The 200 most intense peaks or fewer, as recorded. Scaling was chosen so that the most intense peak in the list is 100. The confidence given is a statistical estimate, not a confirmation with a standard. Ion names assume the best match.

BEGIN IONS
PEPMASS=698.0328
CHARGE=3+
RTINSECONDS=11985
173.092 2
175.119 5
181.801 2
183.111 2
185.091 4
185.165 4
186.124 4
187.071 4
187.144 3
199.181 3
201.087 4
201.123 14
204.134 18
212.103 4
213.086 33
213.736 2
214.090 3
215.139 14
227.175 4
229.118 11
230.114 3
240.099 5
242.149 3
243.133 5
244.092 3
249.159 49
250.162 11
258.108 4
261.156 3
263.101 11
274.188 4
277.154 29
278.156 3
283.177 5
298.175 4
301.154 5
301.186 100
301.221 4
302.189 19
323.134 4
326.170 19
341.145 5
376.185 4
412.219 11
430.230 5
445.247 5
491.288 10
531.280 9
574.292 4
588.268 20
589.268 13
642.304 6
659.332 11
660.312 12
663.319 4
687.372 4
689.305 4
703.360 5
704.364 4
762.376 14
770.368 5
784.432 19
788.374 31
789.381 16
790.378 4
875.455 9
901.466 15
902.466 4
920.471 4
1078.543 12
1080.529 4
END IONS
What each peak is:
ion	m/z
y2	204.13
y3	301.19
y4	430.23
y5	531.28
y6	659.33
y7	788.37
y8	901.47
b2	277.15
b4	491.29
b6	703.36
b9	1078.54
y2-H2O	186.12
y3-H2O	283.18
y4-H2O	412.22
y6-NH3	642.30
y7-H2O	770.37
a2	249.16
int. PD-CO	185.09
int. LT-CO	187.14
int. IL-CO	199.18
int. DI-CO	201.12
int. QT-H2O	212.10
int. PD	213.09
int. LT	215.14
int. IL	227.18
int. DI	229.12
int. QT	230.11
int. EQ-H2O	240.10
int. IE	243.13
int. EQ	258.11
int. FD	263.10
int. PDI	326.17
int. DIF	376.19
int. PDIFD	588.27
int. PD isotope	214.09
a2 isotope	250.16
b2 isotope	278.16
y3 isotope	302.19
int. PDIFD isotope	589.27
b6 isotope	704.36
y7 isotope	789.38
y7 2nd isotope	790.38
y8 isotope	902.47
Putative peptide: YILTPDIFDLIEQTEPGK
ID confidence: 99%
Mods: none | Molecular formula: C97H150N20O31 | Precursor error: -0.5 ppm | Share of listed intensity explained: 80% | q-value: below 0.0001 | Protein match: UTP--glucose-1-phosphate uridylyltransferase (galU, Q9I291) | Organism: Pseudomonas aeruginosa | Measured neutral mass: 2091.077 Da

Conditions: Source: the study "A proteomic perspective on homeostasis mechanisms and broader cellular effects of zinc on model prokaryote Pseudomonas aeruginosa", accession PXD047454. Source organism: Pseudomonas aeruginosa PAO1. Conditions of this sample: material: cells; medium: M9 minimal medium; time: 16 h (mid-log phase). For digestion, trypsin was used. Run on Q Exactive.